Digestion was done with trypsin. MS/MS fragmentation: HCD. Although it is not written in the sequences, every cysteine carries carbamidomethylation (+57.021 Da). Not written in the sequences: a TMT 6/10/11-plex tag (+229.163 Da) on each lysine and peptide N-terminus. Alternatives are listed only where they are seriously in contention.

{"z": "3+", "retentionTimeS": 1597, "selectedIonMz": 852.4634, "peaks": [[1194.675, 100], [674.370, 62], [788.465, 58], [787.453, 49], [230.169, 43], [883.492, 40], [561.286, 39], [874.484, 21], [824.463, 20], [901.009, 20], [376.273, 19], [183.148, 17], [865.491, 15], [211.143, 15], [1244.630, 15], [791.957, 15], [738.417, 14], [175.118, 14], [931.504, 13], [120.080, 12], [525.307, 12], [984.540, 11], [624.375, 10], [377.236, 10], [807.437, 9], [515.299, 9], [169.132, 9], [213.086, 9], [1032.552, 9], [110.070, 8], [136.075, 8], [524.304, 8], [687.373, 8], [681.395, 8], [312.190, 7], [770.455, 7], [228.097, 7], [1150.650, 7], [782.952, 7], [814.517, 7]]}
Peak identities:
| m/z | ion |
|---|---|
| 175.118 | y1 +R |
| 687.373 | y6 |
| 883.492 | y8 +PV |
| 984.540 | y9 +T |
| 1194.675 | y11 +PL |
| 561.286 | b3 +MAE |
| 674.370 | b4 +I |
| 787.453 | b5 +L |
| 874.484 | b6 +S |
| 931.504 | b7 +G |
| 1032.552 | b8 +T |
| 865.491 | y8-H2O |
| 1244.630 | b10-H2O |
| 183.148 | internal PL-CO |
| 211.143 | internal PL |
| 312.190 | internal PLT |
| 230.169 | intact tag |
Plausible peptides:
1) MAEILSGTETVPLTPVAQEALR	99%
Modified residues: only the fixed ones | Elemental formula: C109[13C]4H192N27[15N]O36S | Error: -7.6 ppm | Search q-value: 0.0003 | Order not shown by the fragments: M1-E3, E9-V11, P12-L13, P15-V16, A17-L21